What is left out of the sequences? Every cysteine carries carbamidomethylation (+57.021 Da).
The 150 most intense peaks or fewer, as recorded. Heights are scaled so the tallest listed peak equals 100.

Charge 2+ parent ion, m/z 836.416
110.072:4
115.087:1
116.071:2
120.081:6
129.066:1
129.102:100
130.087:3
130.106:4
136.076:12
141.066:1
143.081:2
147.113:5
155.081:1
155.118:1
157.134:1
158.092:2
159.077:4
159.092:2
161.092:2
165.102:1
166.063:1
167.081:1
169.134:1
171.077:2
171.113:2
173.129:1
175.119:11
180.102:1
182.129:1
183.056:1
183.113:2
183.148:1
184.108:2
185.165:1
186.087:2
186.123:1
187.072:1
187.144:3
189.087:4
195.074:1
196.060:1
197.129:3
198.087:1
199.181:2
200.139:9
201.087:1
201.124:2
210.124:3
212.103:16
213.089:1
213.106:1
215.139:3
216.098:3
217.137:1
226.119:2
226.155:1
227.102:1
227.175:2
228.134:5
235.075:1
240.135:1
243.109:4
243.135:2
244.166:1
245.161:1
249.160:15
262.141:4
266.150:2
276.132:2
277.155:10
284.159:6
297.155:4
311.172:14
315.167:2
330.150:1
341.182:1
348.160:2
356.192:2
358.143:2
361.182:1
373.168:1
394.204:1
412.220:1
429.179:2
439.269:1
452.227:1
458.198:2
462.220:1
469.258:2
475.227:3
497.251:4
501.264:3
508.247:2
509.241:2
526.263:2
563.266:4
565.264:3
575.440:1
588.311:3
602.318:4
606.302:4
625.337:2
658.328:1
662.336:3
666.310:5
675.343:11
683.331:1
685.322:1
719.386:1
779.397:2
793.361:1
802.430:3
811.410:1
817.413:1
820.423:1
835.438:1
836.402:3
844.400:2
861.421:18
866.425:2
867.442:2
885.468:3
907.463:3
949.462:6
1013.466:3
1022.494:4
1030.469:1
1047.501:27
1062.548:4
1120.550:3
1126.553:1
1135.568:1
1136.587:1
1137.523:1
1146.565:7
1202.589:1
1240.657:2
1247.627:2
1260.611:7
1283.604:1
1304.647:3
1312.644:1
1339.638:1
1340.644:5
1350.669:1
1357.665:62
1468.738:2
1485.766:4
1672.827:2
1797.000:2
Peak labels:
158.09  y1-NH3
159.08  a2
159.09  immonium W
175.12  y1
187.07  b2
297.16  b3-H2O
311.17  int PNV
315.17  b3
361.18  y3
412.22  b4
439.27  int KPNV
458.20  y4-NH3
475.23  y4
497.25  int PNVW
508.25  b5-H2O
509.24  b5-NH3
526.26  b5
588.31  y5
625.34  b6
675.34  y6
683.33  int PNVWW
811.41  b7
844.40  y7-NH3
861.42  y7
1030.47  y8-NH3
1047.50  y8
1146.57  y9
1260.61  y10
1340.64  y11-NH3
1350.67  b12-H2O
1357.67  y11
1468.74  y12-NH3
1485.77  y12
Best candidate: DAKPNVWWSLNGER
Confidence: 99%
Mods: none; Molecular formula: C75H110N22O22; Calculated monoisotopic mass: 1670.8165 Da; Bond coverage: 11 of 13; Measured neutral mass: 1670.817 Da; Order not shown by the fragments: D1-A2, G12-E13

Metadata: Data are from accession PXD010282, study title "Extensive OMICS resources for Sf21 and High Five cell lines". Organisms in this study: Spodoptera frugiperda and Trichoplusia ni. Experimental condition: strain: Sf21; material: cells; extract: tryptic peptides, high pH reversed-phase prefractionated; method: MaxQuant Andromeda peak list, HCD FTMS. Proteolysis: trypsin. These are deconvoluted peaks, so an ion of higher charge, the precursor included, can appear at its 1+ m/z.